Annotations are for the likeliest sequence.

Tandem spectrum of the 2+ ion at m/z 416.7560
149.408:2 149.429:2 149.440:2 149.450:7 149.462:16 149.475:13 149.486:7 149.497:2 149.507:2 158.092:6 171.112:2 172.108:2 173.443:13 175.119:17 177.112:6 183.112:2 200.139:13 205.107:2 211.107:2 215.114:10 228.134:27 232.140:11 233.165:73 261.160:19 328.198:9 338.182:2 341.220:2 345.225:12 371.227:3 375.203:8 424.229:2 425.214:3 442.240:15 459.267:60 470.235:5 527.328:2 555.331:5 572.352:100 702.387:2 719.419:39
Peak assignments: 175.119 y1 +R; 232.140 y2 +G; 345.225 y3 +I; 459.267 y4 +N; 572.352 y5 +I; 719.419 y6 +F; 261.160 b2 +LF; 158.092 y1-NH3; 215.114 y2-NH3; 328.198 y3-NH3; 442.240 y4-NH3; 702.387 y6-NH3; 233.165 a2; 171.112 int IG; 200.139 int IN-CO; 228.134 int IN; 341.220 int INI; 375.203 int FIN
Assignment: LFINIGR, 99%
Mods: none; Molecular formula: C39H65N11O9; Calculated mass: 831.4967 Da; Mass error: +0.9 ppm; Explained intensity: 81%; Bonds covered: 6 of 6; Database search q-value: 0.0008; Protein match: ATP-dependent RNA helicase CshA (CD630_07610, Q189V7); Protein positions: 461-467; Protein's organism: Clostridioides difficile; Observed mass: 831.497 Da; Order taken from the database: none

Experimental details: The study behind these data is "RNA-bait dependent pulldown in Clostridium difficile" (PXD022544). The biological material was derived from Clostridioides difficile 630. Conditions of this sample: strain: 630; material: cell lysate; extract: RNA-bait pull-down eluate (streptavidin beads). Proteolysis: trypsin. Spectra from Orbitrap Fusion, fragmentation method HCD.